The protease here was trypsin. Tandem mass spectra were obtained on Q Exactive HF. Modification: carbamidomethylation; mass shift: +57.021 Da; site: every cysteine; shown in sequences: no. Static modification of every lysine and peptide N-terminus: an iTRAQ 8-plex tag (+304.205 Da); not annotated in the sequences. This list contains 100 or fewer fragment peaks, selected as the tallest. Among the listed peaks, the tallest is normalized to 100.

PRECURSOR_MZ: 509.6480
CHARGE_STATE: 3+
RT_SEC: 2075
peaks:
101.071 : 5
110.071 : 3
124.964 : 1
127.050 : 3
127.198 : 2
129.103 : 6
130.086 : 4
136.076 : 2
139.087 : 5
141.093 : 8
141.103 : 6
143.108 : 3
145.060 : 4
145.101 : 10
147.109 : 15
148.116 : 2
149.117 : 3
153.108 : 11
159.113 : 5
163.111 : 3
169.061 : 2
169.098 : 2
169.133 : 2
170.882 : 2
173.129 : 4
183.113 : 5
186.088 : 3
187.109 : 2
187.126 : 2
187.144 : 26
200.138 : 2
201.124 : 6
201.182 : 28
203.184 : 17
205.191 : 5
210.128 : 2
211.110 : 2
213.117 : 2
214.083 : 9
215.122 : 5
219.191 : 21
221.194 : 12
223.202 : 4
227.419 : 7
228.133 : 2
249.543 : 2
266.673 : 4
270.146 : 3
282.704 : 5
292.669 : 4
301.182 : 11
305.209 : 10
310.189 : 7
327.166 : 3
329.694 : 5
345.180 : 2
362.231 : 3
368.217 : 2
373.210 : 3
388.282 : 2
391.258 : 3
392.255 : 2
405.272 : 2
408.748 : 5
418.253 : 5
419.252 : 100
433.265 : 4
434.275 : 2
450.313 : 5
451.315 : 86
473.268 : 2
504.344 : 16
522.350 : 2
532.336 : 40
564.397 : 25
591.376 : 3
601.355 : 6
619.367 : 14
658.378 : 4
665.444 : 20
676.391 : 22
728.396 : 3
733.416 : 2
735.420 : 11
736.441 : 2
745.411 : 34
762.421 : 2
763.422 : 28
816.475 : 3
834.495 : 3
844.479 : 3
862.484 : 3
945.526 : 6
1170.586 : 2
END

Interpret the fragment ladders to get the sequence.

The precursor's neutral mass is 1525.922 Da, given m/z 509.6480 and charge 3+.

Beginning at water plus a proton (19.018), read the y ions from the C-terminus:
y1 451.315: +432.297 = K(+304.21)
y2 564.397: +113.082 = L/I
y3 665.444: +101.047 = T
Last y -> MH+ (whole peptide): 861.49 = an unassigned stretch

b series read N-terminus first; origin at a proton (1.007):
b1 419.252: +418.245 = N with the terminal +304.21
b2 532.336: +113.084 = L/I
b3 619.367: +87.031 = S
b4 676.391: +57.024 = G
b5 763.422: +87.031 = S
b6 862.484: +99.062 = V
MH+ less water exceeds the last b ion by 646.43, corresponding to an unassigned stretch

Match = NISGSVTLK, mass (calc.) = 1525.929 Da. The steps do not tell L from I, so the letters chosen there are not shown by the ladders.

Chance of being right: 99%
Peak identities: 451.315 is y(1), 564.397 is y(2), 282.704 is y(2)²⁺, 665.444 is y(3), 419.252 is b(1), 532.336 is b(2), 619.367 is b(3), 676.391 is b(4), 763.422 is b(5), 862.484 is b(6), 601.355 is b(3)-H2O, 658.378 is b(4)-H2O, 745.411 is b(5)-H2O, 844.479 is b(6)-H2O, 945.526 is b(7)-H2O, 391.258 is a(1), 504.344 is a(2), 591.376 is a(3), 735.420 is a(5), 834.495 is a(6), 127.050 is SG-H2O internal, 145.060 is SG internal, 183.113 is IS-H2O internal, 201.124 is IS internal, 305.209 is intact tag